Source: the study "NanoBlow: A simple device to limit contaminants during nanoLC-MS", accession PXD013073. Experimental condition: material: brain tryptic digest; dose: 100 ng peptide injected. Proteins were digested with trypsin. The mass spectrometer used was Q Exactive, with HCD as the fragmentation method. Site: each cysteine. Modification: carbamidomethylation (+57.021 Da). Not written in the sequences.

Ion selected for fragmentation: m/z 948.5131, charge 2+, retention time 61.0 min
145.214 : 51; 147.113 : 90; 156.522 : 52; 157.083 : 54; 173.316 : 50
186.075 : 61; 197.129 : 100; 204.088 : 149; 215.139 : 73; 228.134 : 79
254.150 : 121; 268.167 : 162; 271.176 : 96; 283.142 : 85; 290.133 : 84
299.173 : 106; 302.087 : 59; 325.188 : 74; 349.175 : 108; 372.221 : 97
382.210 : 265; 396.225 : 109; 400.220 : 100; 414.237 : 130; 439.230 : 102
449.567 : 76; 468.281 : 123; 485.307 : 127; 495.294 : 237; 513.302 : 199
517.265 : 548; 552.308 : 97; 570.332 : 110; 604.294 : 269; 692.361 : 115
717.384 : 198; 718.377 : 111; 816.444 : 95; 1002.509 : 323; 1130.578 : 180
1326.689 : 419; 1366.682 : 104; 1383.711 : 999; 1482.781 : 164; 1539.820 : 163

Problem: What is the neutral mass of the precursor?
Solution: M = (m/z − 1.00728) × 2 = 1895.012 Da.

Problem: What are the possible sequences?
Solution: LTAAGVGPVQGEVLSPASDK
Assignment confidence: firm

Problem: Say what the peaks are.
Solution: y14+ (1383.711) | y5+ (517.265) | y13+ (1326.689) | y10+ (1002.509) | y6+ (604.294) | int GPVQ (382.210) | b6-H2O+ (495.294) | b6+ (513.302) | y7+ (717.384) | y11+ (1130.578) | y15+ (1482.781) | y16+ (1539.820) | b3-H2O+ (268.167) | b5+ (414.237) | a6+ (485.307) | int VGP (254.150) | y14++ (692.361) | b7+ (570.332) | b5-H2O+ (396.225) | y3+ (349.175) | int AAGV (299.173) | y14-NH3+ (1366.682) | b2-H2O+ (197.129) | b7-H2O+ (552.308) | y8+ (816.444) | y1+ (147.113) | int VQ (228.134) | int PVQ (325.188) | b2+ (215.139)

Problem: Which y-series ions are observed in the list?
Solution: y1, y3, y5, y6, y7, y8, y10, y11, y13, y14, y15 and y16.

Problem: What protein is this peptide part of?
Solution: Erythrocyte membrane protein band 4.1 like 1 (Epb41l1, E9PV14), residues 699 to 718.

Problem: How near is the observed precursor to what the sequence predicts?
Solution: m/z calculated: 948.5073. Resulting error: +6.1 ppm.

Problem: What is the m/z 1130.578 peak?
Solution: m/z: 1130.578 | Ion: y11+ | Description: the last 11 residues (QGEVLSPASDK), charge 1+